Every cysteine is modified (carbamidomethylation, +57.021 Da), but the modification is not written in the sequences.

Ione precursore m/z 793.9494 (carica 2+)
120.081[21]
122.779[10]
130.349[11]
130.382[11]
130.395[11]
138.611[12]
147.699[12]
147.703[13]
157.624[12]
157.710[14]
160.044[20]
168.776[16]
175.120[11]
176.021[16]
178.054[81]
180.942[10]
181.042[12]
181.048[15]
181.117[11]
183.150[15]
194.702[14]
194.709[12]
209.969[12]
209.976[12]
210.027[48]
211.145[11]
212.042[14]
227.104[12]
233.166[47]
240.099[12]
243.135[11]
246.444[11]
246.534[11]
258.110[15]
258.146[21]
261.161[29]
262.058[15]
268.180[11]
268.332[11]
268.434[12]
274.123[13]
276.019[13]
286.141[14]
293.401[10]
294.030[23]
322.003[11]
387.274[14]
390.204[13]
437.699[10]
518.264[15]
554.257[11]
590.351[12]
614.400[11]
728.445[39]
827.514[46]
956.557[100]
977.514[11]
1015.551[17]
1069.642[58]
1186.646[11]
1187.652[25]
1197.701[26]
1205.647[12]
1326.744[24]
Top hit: FLEQIEVNNIIVR
Conf.: confident, 99%
Runners-up: none in contention
Mods: none | Calculated monoisotopic mass: 1585.8828 Da | Share of listed intensity explained: 38% | Measured neutral mass: 1585.884 Da
Matched peaks: y1+ 175.120, y3+ 387.274, y5+ 614.400, y6+ 728.445, y7+ 827.514, y8+ 956.557, y9+ 1069.642, y10+ 1197.701, y11+ 1326.744, b2+ 261.161, b3+ 390.204, b4+ 518.264, y10-H2O++ 590.351, a2+ 233.166, imm(F) 120.081

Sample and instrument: Species sampled: Candidatus Kuenenia stuttgartensis. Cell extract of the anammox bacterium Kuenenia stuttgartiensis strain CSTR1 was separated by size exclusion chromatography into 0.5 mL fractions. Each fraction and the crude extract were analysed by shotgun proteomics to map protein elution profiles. The sample: run type: fraction series; strain: CSTR1; material: cell extract; extract: size exclusion fraction F4 (0.5 mL); fraction: F4. Proteolysis was carried out with trypsin. Measured on Orbitrap Fusion (HCD).